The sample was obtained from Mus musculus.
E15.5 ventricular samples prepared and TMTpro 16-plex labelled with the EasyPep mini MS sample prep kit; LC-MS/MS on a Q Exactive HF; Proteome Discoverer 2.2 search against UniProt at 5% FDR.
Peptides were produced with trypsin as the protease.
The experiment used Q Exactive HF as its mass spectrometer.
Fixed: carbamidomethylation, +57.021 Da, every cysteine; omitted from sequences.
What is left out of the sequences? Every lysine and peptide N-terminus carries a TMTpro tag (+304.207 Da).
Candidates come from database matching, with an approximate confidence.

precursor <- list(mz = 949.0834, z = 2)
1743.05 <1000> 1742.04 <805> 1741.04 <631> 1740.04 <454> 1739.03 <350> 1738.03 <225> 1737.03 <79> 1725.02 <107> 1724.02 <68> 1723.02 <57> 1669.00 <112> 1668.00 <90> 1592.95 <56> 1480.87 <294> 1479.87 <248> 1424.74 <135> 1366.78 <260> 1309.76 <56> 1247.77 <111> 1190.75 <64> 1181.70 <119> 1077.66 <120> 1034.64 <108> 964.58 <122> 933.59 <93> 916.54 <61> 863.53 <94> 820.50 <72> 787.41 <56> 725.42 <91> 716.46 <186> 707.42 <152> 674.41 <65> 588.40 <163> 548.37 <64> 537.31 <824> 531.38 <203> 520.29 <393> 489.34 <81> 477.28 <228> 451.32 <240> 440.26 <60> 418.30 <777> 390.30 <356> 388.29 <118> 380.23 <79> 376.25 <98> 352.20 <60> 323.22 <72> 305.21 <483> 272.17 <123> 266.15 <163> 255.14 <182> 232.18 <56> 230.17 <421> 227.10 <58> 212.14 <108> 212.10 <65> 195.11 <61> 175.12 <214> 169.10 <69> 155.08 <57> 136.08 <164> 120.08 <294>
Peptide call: LLGQFTLIGIPPAPR [very strong, 99%]
Chemical formula: C84[13C]7H150N20[15N]2O21; Error: +0.1 ppm; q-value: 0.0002; From protein: Stress-70 protein, mitochondrial (Hspa9, P38647); Precursor neutral mass: 1896.152 Da; Stretches of unproven order: P12-A13
Identified fragments: 120.08 immonium F | 169.10 PA internal | 175.12 y1 | 195.11 PP internal | 255.14 y2-NH3 | 266.15 PPA internal | 272.17 y2 | 305.21 cleaved tag | 390.30 a1 | 418.30 b1 | 440.26 y4 | 520.29 y5-NH3 | 531.38 b2 | 537.31 y5 | 588.40 b3 | 707.42 y7 | 716.46 b4 | 820.50 y8 | 863.53 b5 | 933.59 y9 | 964.58 b6 | 1034.64 y10 | 1077.66 b7 | 1181.70 y11 | 1190.75 b8 | 1247.77 b9 | 1309.76 y12 | 1366.78 y13 | 1479.87 y14 | 1480.87 y14 M+1